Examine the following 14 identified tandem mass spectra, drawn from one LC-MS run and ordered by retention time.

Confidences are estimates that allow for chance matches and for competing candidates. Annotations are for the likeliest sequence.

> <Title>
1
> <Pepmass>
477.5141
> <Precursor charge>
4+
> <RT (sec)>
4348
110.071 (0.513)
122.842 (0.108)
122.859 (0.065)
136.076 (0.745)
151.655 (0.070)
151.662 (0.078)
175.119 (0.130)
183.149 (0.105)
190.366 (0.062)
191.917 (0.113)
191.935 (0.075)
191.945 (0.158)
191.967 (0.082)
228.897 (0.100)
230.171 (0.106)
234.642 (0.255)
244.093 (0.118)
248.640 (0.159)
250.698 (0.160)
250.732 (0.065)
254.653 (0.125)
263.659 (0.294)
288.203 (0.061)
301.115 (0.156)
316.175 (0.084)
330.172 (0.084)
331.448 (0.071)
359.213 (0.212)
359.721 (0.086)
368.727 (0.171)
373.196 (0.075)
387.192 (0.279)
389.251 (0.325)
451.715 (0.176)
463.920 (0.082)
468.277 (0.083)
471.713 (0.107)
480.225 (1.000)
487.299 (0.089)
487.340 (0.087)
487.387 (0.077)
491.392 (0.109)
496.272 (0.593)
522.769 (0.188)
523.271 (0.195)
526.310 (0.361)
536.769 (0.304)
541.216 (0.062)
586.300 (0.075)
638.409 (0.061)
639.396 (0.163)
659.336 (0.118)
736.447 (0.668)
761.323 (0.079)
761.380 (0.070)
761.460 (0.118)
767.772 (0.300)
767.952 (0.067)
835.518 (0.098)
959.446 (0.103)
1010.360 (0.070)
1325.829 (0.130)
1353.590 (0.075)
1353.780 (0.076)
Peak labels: 175.119 (y1+); 288.203 (y2+); 389.251 (y3+); 526.310 (y4+); 263.659 (y4++); 639.396 (y5+); 736.447 (y6+); 368.727 (y6++); 835.518 (y7+); 359.213 (b1+); 496.272 (b2+); 248.640 (b2++); 659.336 (b3+); 330.172 (b3++); 387.192 (b4++); 451.715 (b5++); 959.446 (b6+); 480.225 (b6++); 536.769 (b7++); 586.300 (b8++); 254.653 (y4-H2O++); 359.721 (y6-H2O++); 471.713 (b6-NH3++); 468.277 (a2+); 244.093 (NE internal); 301.115 (NEG internal); 110.071 (imm. H); 136.076 (imm. Y); 230.171 (tag ion)
Best candidate: (+229.16)-EHYNEGLVPLHTLR, 99%
Chemical formula: C83[13C]4H136N23[15N]O24
Error: +0.5 ppm
Bond coverage: 13 of 13
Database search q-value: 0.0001

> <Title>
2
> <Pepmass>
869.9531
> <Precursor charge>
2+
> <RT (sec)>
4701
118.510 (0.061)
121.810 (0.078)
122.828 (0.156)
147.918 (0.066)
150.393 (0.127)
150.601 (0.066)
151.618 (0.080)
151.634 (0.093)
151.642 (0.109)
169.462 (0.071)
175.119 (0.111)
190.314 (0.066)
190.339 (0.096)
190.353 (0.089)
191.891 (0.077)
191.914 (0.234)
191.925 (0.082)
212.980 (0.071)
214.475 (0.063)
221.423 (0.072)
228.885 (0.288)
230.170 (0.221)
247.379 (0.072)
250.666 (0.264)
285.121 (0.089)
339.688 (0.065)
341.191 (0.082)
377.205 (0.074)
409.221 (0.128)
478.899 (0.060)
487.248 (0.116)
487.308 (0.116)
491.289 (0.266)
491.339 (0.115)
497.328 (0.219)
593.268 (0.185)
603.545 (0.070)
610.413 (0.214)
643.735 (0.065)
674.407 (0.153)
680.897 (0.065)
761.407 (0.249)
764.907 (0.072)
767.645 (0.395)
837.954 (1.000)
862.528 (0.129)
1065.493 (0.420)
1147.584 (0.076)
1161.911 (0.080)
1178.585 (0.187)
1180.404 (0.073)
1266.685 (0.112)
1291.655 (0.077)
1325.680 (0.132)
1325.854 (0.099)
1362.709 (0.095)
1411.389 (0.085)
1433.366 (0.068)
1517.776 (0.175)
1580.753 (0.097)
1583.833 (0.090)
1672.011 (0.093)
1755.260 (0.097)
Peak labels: 175.119 (y1+); 409.221 (y3+); 1065.493 (y10+); 1178.585 (y11+); 1291.655 (y12+); 1362.709 (y13+); 377.205 (b1+); 674.407 (b4+); 497.328 (b3-CH4SO+); 610.413 (b4-CH4SO+); 1266.685 (b11-CH4SO+); 837.954 (precursor-CH4SO++); 230.170 (tag ion)
Best candidate: (+229.16)-M(+15.99)AIIPAGTTNDYAR, 90%
Chemical formula: C72[13C]4H124N19[15N]O24S
Error: -0.4 ppm
Bond coverage: 6 of 13
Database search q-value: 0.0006

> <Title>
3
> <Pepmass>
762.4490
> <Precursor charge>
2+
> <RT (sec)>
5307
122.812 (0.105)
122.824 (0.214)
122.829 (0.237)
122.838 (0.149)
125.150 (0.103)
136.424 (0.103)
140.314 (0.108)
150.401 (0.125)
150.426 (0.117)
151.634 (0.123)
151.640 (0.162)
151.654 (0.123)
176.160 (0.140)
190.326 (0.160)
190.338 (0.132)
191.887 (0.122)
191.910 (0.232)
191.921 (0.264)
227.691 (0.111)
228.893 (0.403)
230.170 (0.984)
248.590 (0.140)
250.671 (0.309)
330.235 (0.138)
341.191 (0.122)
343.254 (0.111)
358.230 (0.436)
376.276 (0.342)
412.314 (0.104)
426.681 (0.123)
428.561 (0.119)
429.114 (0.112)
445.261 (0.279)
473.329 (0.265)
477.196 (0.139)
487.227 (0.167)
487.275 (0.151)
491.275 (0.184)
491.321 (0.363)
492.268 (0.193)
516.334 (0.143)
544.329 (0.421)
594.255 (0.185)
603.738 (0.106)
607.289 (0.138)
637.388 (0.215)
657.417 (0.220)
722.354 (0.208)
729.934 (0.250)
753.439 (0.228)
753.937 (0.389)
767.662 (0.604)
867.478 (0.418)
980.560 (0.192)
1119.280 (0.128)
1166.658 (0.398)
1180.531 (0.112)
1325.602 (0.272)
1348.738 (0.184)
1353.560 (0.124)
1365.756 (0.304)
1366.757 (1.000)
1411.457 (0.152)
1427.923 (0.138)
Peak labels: 376.276 (y1+); 637.388 (y3+); 867.478 (y5+); 980.560 (y6+); 1166.658 (y8+); 358.230 (b1+); 445.261 (b2+); 544.329 (b3+); 657.417 (b4+); 330.235 (a1+); 516.334 (a3+); 753.439 (precursor-H2O++); 753.937 (precursor-NH3++); 230.170 (tag ion)
Best candidate: (+229.16)-QSVITENFK(+229.16), 99%
Chemical formula: C63[13C]8H116N14[15N]2O20
Error: +4.8 ppm
Bond coverage: 6 of 8
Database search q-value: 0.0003

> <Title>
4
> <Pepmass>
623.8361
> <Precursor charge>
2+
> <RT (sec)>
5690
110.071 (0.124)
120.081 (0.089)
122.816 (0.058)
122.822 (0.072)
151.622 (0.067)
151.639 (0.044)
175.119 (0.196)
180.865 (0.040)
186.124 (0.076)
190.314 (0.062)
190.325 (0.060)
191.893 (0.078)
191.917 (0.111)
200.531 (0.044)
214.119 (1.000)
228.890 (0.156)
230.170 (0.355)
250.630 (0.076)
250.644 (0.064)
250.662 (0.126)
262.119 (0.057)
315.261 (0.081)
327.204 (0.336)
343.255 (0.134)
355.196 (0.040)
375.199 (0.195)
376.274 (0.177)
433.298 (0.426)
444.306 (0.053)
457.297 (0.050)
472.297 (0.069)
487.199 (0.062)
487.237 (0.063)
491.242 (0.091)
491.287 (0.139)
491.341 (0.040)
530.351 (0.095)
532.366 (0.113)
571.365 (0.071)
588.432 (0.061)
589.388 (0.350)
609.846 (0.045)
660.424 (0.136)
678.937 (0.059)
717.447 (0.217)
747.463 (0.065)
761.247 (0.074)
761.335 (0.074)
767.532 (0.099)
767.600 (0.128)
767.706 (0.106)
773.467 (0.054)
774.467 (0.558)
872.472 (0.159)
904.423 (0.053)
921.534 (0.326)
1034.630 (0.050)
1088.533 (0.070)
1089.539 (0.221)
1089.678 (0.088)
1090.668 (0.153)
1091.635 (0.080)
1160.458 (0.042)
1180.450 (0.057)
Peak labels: 175.119 (y1+); 375.199 (y3+); 904.423 (y7+); 343.255 (b1+); 472.297 (b2+); 571.365 (b3+); 872.472 (b5+); 315.261 (a1+); 444.306 (a2+); 230.170 (tag ion)
Best candidate: (+229.16)-IEVWDAER, 90%
Chemical formula: C53[13C]4H88N13[15N]O17
Error: +1.6 ppm
Bond coverage: 5 of 7
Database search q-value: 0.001

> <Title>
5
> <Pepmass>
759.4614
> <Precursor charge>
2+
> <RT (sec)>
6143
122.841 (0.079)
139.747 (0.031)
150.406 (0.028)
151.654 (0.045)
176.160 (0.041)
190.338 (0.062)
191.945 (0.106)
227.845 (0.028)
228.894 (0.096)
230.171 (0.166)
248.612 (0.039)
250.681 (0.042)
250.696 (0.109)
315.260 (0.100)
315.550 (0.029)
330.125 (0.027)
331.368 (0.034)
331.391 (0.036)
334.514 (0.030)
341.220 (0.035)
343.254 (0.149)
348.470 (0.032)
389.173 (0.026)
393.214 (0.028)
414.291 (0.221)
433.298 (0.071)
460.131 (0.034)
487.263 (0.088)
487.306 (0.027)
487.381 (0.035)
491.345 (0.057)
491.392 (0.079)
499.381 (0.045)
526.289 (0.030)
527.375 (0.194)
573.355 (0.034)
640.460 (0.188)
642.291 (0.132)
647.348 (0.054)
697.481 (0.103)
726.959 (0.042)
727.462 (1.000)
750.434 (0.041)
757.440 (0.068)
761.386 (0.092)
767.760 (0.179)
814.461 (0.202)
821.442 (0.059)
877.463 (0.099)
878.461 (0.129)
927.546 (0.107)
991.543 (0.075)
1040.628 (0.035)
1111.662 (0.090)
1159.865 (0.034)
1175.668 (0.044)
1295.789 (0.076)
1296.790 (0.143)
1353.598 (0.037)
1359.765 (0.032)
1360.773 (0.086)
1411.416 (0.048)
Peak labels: 433.298 (y2+); 821.442 (y6+); 878.461 (y7+); 991.543 (y8+); 1175.668 (y10+); 343.254 (b1+); 414.291 (b2+); 527.375 (b3+); 640.460 (b4+); 697.481 (b5+); 573.355 (y4-CH4SO+); 757.440 (y6-CH4SO+); 814.461 (y7-CH4SO+); 927.546 (y8-CH4SO+); 1040.628 (y9-CH4SO+); 1111.662 (y10-CH4SO+); 315.260 (a1+); 499.381 (a3+); 727.462 (precursor-CH4SO++); 230.171 (tag ion)
Best candidate: (+229.16)-IAILGPSGM(+15.99)GK(+229.16), 99%
Chemical formula: C62[13C]8H122N14[15N]2O18S
Error: +2.0 ppm
Bond coverage: 6 of 10
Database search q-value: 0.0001

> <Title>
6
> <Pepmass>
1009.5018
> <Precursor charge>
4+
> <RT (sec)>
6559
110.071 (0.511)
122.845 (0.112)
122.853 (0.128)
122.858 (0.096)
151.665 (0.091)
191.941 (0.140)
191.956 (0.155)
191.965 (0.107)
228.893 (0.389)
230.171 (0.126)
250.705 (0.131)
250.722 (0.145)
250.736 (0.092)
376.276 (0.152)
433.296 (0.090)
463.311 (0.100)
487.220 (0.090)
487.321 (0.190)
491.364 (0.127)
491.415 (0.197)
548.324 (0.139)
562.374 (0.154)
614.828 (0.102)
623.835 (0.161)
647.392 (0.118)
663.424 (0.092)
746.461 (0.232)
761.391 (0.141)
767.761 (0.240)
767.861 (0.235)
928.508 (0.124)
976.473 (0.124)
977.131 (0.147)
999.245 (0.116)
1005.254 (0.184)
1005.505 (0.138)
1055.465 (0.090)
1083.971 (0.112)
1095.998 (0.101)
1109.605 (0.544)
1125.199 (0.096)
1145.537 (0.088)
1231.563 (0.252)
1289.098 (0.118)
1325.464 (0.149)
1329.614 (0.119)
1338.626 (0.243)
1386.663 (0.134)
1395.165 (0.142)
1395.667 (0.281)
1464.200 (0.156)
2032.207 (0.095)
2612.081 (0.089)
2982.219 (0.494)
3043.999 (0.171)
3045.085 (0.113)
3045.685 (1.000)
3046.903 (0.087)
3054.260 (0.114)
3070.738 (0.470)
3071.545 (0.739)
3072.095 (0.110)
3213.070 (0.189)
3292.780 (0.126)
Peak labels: 376.276 (y1+); 463.311 (y2+); 562.374 (y3+); 663.424 (y4+); 1109.605 (y8+); 623.835 (y9++); 761.391 (b6+); 1095.998 (b19++); 1145.537 (b20++); 1231.563 (b22++); 1338.626 (b24++); 1395.165 (b25++); 614.828 (y9-H2O++); 1329.614 (b24-H2O++); 1386.663 (b25-NH3++); 1005.254 (precursor-NH3++++); 110.071 (imm. H); 230.171 (tag ion); 1005.505 (precursor-NH3++++ iso1); 1395.667 (b25++ iso1)
Best candidate: (+229.16)-TSSANAAGSEEDEANRELEVGDLTIHPDAYTVSK(+229.16), 90%
Chemical formula: C164[13C]8H274N44[15N]2O65
Error: +0.6 ppm
Bond coverage: 11 of 33
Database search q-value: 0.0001

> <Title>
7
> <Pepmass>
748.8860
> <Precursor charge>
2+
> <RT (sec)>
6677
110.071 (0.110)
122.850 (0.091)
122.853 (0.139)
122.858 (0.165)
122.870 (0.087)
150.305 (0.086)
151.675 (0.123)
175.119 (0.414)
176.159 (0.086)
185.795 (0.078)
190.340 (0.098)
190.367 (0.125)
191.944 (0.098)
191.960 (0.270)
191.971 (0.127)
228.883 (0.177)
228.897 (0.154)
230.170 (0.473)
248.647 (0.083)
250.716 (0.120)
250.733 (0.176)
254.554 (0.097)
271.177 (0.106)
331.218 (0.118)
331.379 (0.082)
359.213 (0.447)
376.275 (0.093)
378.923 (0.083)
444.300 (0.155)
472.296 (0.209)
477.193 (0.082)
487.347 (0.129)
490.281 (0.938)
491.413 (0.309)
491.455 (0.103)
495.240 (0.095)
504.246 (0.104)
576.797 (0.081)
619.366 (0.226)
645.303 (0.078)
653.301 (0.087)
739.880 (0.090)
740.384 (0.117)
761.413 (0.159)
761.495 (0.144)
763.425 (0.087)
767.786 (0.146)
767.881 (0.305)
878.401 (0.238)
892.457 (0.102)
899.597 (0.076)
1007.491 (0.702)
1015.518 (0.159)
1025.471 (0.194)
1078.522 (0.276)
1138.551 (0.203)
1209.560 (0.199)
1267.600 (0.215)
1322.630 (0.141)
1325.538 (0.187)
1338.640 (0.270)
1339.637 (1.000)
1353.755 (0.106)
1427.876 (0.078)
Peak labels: 175.119 (y1+); 490.281 (y4+); 878.401 (y8+); 1025.471 (y9+); 1138.551 (y10+); 359.213 (b1+); 472.296 (b2+); 619.366 (b3+); 763.425 (b5+); 892.457 (b6+); 1007.491 (b7+); 1078.522 (b8+); 1209.560 (b9+); 1322.630 (b10+); 271.177 (y2-NH3+); 331.218 (a1+); 444.300 (a2+); 739.880 (precursor-H2O++); 230.170 (tag ion); 740.384 (precursor-H2O++ iso1)
Best candidate: (+229.16)-ELFGSEDAMIR, 99%
Chemical formula: C62[13C]4H106N15[15N]O21S
Error: +2.1 ppm
Bond coverage: 9 of 10
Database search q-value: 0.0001

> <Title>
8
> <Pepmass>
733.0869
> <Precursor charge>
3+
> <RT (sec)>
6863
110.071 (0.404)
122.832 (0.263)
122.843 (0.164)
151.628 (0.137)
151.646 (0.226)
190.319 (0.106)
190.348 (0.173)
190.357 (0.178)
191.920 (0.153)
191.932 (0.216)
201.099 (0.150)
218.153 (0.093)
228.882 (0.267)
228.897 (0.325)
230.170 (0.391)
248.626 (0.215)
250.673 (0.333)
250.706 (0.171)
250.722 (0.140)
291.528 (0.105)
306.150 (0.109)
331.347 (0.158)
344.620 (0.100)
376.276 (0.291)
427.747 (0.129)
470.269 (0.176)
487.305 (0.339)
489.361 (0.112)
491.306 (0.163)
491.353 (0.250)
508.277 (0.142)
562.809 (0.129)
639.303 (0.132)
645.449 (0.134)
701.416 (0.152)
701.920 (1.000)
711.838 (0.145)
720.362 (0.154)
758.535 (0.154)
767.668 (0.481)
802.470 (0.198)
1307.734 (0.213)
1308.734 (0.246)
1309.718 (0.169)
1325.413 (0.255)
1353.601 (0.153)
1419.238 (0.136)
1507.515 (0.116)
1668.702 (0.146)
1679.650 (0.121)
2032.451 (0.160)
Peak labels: 376.276 (y1+); 489.361 (y2+); 645.449 (y4+); 758.535 (y5+); 802.470 (b5+); 470.269 (b6++); 562.809 (b8++); 720.362 (b11++); 110.071 (imm. H); 230.170 (tag ion)
Best candidate: (+229.16)-LTVMQHANAEDLGVIK(+229.16), 90%
Chemical formula: C91[13C]8H167N23[15N]2O28S
Error: +2.1 ppm
Bond coverage: 7 of 15
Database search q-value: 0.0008

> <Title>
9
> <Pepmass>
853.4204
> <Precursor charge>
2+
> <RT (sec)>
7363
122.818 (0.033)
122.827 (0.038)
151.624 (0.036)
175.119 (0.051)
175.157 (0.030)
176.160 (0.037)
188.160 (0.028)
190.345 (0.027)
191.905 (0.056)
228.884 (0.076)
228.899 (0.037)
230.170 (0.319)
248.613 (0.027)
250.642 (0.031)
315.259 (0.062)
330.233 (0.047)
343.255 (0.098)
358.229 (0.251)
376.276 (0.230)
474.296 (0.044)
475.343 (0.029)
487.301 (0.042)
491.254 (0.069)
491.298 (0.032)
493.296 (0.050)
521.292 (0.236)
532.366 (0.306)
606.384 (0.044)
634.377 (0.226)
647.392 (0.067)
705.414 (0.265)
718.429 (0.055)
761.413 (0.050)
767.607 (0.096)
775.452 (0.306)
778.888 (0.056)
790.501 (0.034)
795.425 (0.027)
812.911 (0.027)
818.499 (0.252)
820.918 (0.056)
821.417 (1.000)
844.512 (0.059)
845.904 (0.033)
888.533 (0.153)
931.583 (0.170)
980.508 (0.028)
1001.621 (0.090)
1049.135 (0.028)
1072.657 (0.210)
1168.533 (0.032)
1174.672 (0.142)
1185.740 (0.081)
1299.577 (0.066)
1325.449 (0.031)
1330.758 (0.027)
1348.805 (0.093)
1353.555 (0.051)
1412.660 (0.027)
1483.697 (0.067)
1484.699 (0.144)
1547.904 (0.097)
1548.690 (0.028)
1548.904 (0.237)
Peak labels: 175.119 (y1+); 343.255 (b1+); 474.296 (b2+); 795.425 (b5+); 980.508 (b7+); 1168.533 (y10-CH4SO+); 1299.577 (y11-CH4SO+); 315.259 (a1+); 821.417 (precursor-CH4SO++); 230.170 (tag ion)
Best candidate: (+229.16)-LMSYAQGFEQM(+15.99)R, 90%
Chemical formula: C71[13C]4H117N18[15N]O22S2
Error: +5.6 ppm
Bond coverage: 5 of 11
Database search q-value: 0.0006

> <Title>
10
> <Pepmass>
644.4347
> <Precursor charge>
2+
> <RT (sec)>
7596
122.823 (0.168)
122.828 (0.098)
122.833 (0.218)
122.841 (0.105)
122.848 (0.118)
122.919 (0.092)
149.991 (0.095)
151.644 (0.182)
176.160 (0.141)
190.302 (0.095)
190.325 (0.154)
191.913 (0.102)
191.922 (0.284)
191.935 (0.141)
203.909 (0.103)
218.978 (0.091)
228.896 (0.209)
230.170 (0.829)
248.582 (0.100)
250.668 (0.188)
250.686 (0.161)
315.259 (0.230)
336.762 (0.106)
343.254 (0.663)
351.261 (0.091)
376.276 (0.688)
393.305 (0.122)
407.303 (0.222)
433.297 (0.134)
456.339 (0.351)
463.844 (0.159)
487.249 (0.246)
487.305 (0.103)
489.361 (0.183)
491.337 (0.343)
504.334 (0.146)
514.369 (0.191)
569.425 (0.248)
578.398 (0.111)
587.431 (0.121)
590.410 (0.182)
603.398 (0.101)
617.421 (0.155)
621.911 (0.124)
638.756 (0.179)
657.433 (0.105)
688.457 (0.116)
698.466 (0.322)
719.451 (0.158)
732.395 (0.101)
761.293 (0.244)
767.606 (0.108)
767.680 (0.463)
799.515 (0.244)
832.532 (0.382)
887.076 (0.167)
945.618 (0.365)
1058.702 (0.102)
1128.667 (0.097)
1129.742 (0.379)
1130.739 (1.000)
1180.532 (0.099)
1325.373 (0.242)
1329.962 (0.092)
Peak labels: 376.276 (y1+); 489.361 (y2+); 590.410 (y3+); 719.451 (y4+); 832.532 (y5+); 945.618 (y6+); 343.254 (b1+); 456.339 (b2+); 569.425 (b3+); 698.466 (b4+); 799.515 (b5+); 315.259 (a1+); 230.170 (tag ion)
Best candidate: (+229.16)-LILETIK(+229.16), 99%
Chemical formula: C55[13C]8H112N10[15N]2O15
Error: -2.4 ppm
Bond coverage: 6 of 6
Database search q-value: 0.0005

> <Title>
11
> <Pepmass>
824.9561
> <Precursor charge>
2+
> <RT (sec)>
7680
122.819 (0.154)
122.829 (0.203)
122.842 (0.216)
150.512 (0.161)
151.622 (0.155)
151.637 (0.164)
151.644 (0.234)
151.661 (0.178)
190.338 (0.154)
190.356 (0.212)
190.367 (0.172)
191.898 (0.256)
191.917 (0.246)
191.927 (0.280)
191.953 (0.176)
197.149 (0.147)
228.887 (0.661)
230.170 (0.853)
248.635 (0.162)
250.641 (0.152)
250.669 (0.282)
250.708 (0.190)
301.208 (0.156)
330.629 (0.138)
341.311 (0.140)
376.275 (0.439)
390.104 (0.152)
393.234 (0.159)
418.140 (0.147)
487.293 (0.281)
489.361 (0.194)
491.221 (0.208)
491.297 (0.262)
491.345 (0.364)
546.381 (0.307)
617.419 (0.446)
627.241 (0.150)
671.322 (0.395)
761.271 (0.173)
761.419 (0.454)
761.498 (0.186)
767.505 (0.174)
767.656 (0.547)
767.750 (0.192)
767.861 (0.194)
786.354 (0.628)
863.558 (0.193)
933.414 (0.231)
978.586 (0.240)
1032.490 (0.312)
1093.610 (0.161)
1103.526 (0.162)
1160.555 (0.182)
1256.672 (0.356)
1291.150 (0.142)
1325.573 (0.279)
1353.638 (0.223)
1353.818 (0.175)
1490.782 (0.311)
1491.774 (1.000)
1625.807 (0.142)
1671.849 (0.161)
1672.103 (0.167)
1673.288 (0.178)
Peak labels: 376.275 (y1+); 489.361 (y2+); 546.381 (y3+); 617.419 (y4+); 863.558 (y6+); 978.586 (y7+); 1093.610 (y8+); 1256.672 (y9+); 393.234 (b1+); 671.322 (b3+); 786.354 (b4+); 933.414 (b5+); 1032.490 (b6+); 1103.526 (b7+); 1160.555 (b8+); 230.170 (tag ion)
Best candidate: (+229.16)-YYDDFVAGLK(+229.16), 99%
Chemical formula: C73[13C]8H119N13[15N]2O21
Error: +3.8 ppm
Bond coverage: 9 of 9
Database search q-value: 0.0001

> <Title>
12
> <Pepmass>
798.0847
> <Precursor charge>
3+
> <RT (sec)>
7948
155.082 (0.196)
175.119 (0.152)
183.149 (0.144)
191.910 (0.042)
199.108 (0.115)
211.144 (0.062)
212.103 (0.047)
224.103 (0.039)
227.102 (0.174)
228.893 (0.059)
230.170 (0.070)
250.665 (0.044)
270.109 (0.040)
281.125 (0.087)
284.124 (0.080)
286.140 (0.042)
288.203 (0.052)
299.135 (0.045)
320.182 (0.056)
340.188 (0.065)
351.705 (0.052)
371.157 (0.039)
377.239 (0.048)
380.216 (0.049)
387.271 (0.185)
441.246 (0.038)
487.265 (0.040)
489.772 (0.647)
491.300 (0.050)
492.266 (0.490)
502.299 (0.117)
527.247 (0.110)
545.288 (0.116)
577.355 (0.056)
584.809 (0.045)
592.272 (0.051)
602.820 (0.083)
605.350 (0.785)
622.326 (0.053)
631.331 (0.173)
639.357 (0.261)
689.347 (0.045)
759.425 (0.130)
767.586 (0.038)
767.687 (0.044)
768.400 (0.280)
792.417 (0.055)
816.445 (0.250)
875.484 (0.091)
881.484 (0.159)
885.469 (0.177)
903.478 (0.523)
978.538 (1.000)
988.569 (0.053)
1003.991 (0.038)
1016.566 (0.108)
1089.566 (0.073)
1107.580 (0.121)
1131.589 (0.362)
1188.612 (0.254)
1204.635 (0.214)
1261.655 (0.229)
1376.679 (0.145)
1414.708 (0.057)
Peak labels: 175.119 (y1+); 288.203 (y2+); 387.271 (y3+); 502.299 (y4+); 639.357 (y5+); 320.182 (y5++); 768.400 (y6+); 881.484 (y7+); 441.246 (y7++); 978.538 (y8+); 489.772 (y8++); 1107.580 (y9+); 1204.635 (y10+); 602.820 (y10++); 1261.655 (y11+); 631.331 (y11++); 1376.679 (y12+); 377.239 (b1+); 492.266 (b2+); 605.350 (b3+); 759.425 (b5+); 816.445 (b6+); 903.478 (b7+); 1016.566 (b8+); 1131.589 (b9+); 1188.612 (b10+); 1414.708 (b12+); 622.326 (y5-NH3+); 1089.566 (y9-H2O+); 545.288 (y9-H2O++); 885.469 (b7-H2O+); 577.355 (a3+); 875.484 (a7+); 988.569 (a8+); 155.082 (PG internal); 183.149 (LP-CO internal); 199.108 (PE-CO internal); 211.144 (LP internal); 212.103 (PGG internal); 227.102 (PE internal); 270.109 (DGP internal); 284.124 (GPE internal); 286.140 (LDG internal); 299.135 (PGGS internal); 340.188 (EPL internal); 527.247 (PGGSLD internal); 592.272 (PLEHD internal); 230.170 (tag ion)
Best candidate: (+229.16)-FDLPGGSLDGPEPLEHDVLR, 99%
Chemical formula: C104[13C]4H167N26[15N]O34
Error: +2.1 ppm
Bond coverage: 18 of 19
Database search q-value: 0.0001

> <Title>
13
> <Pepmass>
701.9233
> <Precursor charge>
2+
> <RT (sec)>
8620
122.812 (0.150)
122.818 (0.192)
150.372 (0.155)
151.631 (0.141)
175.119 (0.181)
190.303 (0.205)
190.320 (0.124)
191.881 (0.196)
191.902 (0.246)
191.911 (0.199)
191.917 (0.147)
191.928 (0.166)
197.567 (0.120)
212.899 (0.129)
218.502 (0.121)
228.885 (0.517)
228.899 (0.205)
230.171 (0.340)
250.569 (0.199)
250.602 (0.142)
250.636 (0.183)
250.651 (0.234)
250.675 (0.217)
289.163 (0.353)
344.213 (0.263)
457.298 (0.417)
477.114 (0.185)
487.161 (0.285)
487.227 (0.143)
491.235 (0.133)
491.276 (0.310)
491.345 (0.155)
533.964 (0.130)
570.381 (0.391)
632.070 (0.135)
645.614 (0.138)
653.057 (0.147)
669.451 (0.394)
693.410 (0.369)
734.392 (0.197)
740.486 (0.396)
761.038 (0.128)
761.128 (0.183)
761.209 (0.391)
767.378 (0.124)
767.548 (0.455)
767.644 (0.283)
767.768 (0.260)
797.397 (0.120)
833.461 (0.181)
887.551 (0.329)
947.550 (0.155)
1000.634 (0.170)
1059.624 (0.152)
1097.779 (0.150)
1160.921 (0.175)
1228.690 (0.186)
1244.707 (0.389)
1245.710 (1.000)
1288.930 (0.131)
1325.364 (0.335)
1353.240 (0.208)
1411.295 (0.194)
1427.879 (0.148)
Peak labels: 175.119 (y1+); 289.163 (y2+); 734.392 (y6+); 833.461 (y7+); 1059.624 (y9+); 344.213 (b1+); 457.298 (b2+); 570.381 (b3+); 669.451 (b4+); 740.486 (b5+); 887.551 (b6+); 1000.634 (b7+); 693.410 (precursor-NH3++); 230.171 (tag ion)
Best candidate: (+229.16)-NLLVAFLNNR, 99%
Chemical formula: C61[13C]4H108N17[15N]O16
Error: +1.8 ppm
Bond coverage: 9 of 9
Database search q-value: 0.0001

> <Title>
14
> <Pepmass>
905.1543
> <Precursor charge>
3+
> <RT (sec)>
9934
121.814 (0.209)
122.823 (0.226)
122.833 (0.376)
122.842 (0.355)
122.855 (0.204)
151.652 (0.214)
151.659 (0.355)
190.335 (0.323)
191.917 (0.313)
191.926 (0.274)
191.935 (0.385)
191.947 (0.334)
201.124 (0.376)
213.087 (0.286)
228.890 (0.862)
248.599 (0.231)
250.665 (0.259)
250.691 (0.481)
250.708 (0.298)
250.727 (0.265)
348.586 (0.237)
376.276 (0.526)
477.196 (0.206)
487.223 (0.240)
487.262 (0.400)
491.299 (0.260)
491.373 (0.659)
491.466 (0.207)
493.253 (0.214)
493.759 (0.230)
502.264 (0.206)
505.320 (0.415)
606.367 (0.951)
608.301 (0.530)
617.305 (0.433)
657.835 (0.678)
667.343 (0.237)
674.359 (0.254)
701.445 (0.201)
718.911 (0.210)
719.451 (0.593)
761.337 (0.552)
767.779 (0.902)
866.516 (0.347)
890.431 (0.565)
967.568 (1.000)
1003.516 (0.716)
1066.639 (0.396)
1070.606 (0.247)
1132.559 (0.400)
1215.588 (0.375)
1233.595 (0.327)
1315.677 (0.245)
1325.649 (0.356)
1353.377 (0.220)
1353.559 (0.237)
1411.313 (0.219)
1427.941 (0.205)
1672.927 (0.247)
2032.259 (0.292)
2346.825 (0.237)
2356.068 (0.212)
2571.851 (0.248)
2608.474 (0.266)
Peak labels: 376.276 (y1+); 505.320 (y2+); 606.367 (y3+); 719.451 (y4+); 866.516 (y5+); 967.568 (y6+); 1066.639 (y7+); 674.359 (b4+); 890.431 (b6+); 1003.516 (b7+); 1132.559 (b8+); 701.445 (y4-H2O+); 1215.588 (b9-H2O+)
Best candidate: (+229.16)-IDTDESIETVSDLVTFITEK(+229.16), 99%
Chemical formula: C114[13C]8H199N23[15N]2O43
Error: +1.8 ppm
Bond coverage: 11 of 19
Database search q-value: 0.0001

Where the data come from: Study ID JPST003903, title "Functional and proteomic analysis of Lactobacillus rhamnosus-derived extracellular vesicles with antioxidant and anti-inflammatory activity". The sample was taken from Lacticaseibacillus rhamnosus. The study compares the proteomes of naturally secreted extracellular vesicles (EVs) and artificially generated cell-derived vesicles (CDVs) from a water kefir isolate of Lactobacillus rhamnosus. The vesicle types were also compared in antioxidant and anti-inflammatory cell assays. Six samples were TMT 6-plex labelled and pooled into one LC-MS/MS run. The sample: strain: BS-Pro-8 (KCTC 15876BP); material: bacterial vesicles (extracellular vesicles and cell-derived vesicles, pooled); method: TMT 6-plex, nano-LC C18, Orbitrap Exploris 480; tmt channels: extracellular vesicles and cell-derived vesicles. Proteolysis was carried out with trypsin. How were the ions fragmented? By HCD.